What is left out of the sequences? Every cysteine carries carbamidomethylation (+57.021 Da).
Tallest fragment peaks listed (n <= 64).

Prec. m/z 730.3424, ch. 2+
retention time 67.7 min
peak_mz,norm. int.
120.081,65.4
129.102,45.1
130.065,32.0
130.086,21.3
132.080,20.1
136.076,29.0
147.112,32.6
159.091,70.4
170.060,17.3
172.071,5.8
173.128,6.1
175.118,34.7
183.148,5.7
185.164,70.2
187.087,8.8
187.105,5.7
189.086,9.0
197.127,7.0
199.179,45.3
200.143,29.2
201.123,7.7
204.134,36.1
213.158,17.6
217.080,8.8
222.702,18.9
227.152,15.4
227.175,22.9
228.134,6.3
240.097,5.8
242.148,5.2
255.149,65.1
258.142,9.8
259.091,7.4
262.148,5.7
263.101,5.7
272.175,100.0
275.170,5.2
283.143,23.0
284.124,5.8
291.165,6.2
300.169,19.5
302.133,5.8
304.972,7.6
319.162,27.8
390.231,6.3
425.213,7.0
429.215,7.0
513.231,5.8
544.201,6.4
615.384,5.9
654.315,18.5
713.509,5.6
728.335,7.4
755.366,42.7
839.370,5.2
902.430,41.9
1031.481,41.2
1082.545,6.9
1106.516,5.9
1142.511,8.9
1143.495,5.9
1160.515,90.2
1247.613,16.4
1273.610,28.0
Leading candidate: WLEEFTTQYSR
Assignment confidence: 99%
Other contenders: n/a
Modifications: none
Molecular formula: C67H94N16O21
Theoretical neutral mass: 1458.6779 Da
Intensity explained: 46%
Backbone bonds with an ion: 9 of 10
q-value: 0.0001
Taxon: Mus musculus
Measured neutral mass: 1458.670 Da
Residues the ladder does not order: T7-Q8
Marked peaks: {"immonium F": 120.08, "immonium Y": 136.08, "immonium W": 159.09, "y1": 175.12, "int(EE)": 259.09, "y2": 262.15, "a2": 272.18, "b2": 300.17, "y3": 425.21, "b3": 429.22, "y5": 654.32, "y6": 755.37, "y7": 902.43, "y8": 1031.48, "y9-H2O": 1142.51, "y9-NH3": 1143.50, "y9": 1160.52, "y10": 1273.61}

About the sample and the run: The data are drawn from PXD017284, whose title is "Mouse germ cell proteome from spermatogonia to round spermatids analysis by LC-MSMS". The biological material was derived from Mus musculus. Experimental condition: material: male germ cells; fraction: fraction 3. Protease: trypsin. The mass spectrometer used was Q Exactive HF, with HCD as the fragmentation method.